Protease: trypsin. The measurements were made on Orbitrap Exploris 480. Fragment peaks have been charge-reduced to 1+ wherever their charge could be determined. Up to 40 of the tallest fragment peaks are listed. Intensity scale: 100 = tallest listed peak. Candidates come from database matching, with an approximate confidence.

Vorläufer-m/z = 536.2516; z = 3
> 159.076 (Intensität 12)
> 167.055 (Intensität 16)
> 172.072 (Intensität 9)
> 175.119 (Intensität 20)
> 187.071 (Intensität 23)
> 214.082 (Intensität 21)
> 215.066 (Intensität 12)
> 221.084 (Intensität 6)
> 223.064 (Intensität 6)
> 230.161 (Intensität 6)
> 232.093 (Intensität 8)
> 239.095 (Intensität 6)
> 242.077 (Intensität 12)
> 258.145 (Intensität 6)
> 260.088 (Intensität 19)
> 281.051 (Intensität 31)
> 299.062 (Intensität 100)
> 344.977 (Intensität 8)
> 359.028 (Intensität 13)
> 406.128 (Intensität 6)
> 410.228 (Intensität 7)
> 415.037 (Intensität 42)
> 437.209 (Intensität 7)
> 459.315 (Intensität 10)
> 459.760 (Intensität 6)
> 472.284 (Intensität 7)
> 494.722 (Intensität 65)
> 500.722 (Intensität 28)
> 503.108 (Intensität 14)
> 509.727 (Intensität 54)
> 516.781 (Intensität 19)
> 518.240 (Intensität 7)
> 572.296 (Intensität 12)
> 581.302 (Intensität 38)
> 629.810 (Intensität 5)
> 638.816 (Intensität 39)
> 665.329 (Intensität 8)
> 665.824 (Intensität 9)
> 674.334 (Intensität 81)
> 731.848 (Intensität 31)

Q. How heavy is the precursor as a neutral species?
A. From (m/z − 1.00728) × 3 we get 1605.733 Da.

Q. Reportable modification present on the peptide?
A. Yes, namely carbamidomethylation on the N-terminus.

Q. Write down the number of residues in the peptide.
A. Peptide length = 14 residues.

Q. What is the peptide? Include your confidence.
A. [Carbamidomethyl]-SDADENVSASDKRR
Certainty: 85%
Other contenders: anything else, probability 15%

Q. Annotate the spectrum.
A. 175.119 is y1, 230.161 is y3++, 232.093 is a2, 242.077 is b2-H2O, 258.145 is int(VSA), 260.088 is b2, 410.228 is y7++, 459.315 is y3, 459.760 is y8++, 516.781 is y9++, 572.296 is y10-H2O++, 581.302 is y10++, 629.810 is y11-H2O++, 638.816 is y11++, 665.329 is y12-H2O++, 665.824 is y12-NH3++, 674.334 is y12++, 731.848 is y13++

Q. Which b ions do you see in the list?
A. b2.